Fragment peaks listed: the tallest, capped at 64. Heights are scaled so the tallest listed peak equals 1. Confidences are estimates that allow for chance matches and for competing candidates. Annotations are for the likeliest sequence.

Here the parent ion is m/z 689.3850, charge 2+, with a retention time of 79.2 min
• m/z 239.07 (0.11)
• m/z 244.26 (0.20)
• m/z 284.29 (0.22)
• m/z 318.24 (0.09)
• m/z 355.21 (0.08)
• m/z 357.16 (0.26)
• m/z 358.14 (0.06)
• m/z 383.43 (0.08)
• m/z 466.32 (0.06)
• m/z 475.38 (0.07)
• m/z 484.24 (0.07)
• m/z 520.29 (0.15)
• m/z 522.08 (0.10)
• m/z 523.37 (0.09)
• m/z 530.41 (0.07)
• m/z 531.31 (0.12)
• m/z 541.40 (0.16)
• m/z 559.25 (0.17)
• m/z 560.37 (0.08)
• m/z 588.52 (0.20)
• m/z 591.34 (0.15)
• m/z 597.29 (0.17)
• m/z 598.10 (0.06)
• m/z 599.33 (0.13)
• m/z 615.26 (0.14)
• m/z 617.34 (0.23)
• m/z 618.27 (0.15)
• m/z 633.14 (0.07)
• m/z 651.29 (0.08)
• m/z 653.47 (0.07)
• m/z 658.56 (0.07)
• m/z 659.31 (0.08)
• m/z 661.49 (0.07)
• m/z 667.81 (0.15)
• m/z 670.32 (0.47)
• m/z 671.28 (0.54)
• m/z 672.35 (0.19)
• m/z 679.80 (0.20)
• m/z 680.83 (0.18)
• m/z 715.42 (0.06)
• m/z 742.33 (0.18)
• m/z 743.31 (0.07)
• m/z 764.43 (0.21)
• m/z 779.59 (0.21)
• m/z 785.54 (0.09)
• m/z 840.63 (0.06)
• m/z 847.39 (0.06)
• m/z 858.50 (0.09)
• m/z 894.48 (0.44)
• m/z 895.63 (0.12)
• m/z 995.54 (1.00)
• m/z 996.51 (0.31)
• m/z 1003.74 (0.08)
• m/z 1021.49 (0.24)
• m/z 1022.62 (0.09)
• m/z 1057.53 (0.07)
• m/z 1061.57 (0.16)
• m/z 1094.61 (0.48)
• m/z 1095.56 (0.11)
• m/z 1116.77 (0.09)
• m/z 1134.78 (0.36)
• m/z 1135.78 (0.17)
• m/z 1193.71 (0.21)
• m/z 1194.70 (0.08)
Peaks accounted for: 244.26 -> y2+ +PK, 357.16 -> y3+ +L, 520.29 -> y4+ +Y, 591.34 -> y5+ +A, 779.59 -> y7+ +ST, 894.48 -> y8+ +D, 995.54 -> y9+ +T, 1094.61 -> y10+ +V, 1193.71 -> y11+ +V, 597.29 -> y11++, 633.14 -> y12++ +A, 284.29 -> b3+ +IAV, 383.43 -> b4+ +V, 484.24 -> b5+ +T, 599.33 -> b6+ +D, 858.50 -> b9+ +STA, 1021.49 -> b10+ +Y, 1134.78 -> b11+ +L, 466.32 -> b5-H2O+, 840.63 -> b9-H2O+, 358.14 -> y3+ iso1, 895.63 -> y8+ iso1, 996.51 -> y9+ iso1, 1022.62 -> b10+ iso1, 1095.56 -> y10+ iso1, 1135.78 -> b11+ iso1, 1194.70 -> y11+ iso1
Proposed peptides:
- IAVVTDSTAYLPK: 0.99
Calculated monoisotopic mass: 1376.7551 Da
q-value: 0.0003
Order taken from the database: S7-T8, P12-K13

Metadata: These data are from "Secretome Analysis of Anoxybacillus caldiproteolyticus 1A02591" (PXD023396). Sample from Thermaerobacillus caldiproteolyticus. The digestion used trypsin. Instrument: LTQ Orbitrap Elite; fragmentation: CID. MS2 resolution: low (0.5 m/z tolerance).